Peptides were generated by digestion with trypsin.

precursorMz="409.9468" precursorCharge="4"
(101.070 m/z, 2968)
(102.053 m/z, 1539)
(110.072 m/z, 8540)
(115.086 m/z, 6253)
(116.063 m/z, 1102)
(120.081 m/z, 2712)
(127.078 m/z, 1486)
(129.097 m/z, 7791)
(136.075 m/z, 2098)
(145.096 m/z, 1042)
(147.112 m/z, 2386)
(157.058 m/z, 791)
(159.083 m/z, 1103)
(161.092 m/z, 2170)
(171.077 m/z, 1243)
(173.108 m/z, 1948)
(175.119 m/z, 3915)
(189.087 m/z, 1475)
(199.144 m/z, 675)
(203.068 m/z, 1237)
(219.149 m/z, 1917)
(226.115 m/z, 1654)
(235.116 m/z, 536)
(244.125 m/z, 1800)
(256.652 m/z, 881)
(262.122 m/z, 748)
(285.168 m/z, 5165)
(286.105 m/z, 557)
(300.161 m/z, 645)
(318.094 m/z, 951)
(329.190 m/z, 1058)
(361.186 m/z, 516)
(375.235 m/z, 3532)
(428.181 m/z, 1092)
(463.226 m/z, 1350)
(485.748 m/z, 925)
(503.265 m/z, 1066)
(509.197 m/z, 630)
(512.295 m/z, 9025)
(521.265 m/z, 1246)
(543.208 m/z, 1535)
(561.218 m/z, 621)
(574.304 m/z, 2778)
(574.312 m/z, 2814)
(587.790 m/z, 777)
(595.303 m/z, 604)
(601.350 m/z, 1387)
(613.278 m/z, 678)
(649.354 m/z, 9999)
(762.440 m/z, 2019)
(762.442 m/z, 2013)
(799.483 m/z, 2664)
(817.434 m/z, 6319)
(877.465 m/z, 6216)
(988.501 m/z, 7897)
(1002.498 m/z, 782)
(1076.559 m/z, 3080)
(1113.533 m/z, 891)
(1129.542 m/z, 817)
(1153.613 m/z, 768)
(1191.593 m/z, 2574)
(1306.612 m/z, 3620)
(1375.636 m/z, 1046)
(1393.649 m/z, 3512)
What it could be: {"AATSDDAQDIHHSIR": "confident"}
PTMs: none | Chemical formula: C66H105N23O26 | Calculated monoisotopic mass: 1635.7601 Da | Mass error: -1.2 ppm | Bonds covered: 11 of 14 | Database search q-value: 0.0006 | Specificity: one end was not made by the enzyme
Fragment matches:
- imm Q, 101.070
- imm H, 110.072
- a2, 115.086
- int TS-CO, 161.092
- int TS-H2O, 171.077
- y1, 175.119
- int TS, 189.087
- int SD, 203.068
- y4^2, 256.652
- int SDD, 318.094
- y3, 375.235
- b5-H2O, 428.181
- y8^2, 503.265
- y4, 512.295
- b6-H2O, 543.208
- b6, 561.218
- y10-NH3^2, 587.790
- y5, 649.354
- y6, 762.440
- y7, 877.465
- y8-NH3, 988.501
- y9, 1076.559
- y10, 1191.593
- y11, 1306.612
- y12-H2O, 1375.636
- y12, 1393.649